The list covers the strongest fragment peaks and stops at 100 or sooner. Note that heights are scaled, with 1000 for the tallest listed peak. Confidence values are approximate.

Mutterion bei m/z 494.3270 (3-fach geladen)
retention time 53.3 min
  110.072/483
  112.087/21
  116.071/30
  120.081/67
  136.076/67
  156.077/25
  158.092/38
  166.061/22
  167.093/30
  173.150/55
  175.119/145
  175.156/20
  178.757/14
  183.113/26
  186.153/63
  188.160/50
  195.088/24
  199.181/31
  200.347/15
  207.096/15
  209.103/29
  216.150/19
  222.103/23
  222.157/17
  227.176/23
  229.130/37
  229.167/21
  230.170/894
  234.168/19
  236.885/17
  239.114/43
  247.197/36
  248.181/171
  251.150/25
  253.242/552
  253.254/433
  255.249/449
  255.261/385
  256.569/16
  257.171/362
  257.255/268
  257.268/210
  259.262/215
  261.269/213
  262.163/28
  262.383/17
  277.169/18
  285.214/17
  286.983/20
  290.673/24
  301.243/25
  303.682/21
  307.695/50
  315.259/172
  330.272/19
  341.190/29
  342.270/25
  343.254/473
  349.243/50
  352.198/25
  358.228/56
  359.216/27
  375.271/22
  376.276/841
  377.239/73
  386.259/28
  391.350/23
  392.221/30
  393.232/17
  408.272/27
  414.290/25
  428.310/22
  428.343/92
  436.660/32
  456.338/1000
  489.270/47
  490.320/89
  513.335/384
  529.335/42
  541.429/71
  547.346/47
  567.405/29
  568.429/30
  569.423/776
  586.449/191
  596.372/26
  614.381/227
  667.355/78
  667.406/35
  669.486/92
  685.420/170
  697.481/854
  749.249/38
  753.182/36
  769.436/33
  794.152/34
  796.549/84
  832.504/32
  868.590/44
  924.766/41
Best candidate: (+229.16)-LLLQVATHK(+229.16) (confident)
Precursor error: +3.3 ppm | Cleavages seen: 8 of 8 | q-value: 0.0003 | Order not shown by the fragments: none
Fragment ions: 376.28 y1; 513.34 y2; 257.17 y2++; 614.38 y3; 307.70 y3++; 685.42 y4; 343.25 b1; 456.34 b2; 569.42 b3; 697.48 b4; 796.55 b5; 596.37 y3-H2O; 667.41 y4-H2O; 315.26 a1; 428.34 a2; 541.43 a3; 669.49 a4; 199.18 internal LL-CO; 227.18 internal LL; 239.11 internal TH; 110.07 imm H; 230.17 cleaved tag

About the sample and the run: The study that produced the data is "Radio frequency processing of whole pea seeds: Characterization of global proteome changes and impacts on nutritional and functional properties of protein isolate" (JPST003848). Sample species: Lathyrus oleraceus subsp. oleraceus. Experimental condition: material: seed protein isolate. The enzyme used for digestion was trypsin. The mass spectrometer was Q Exactive.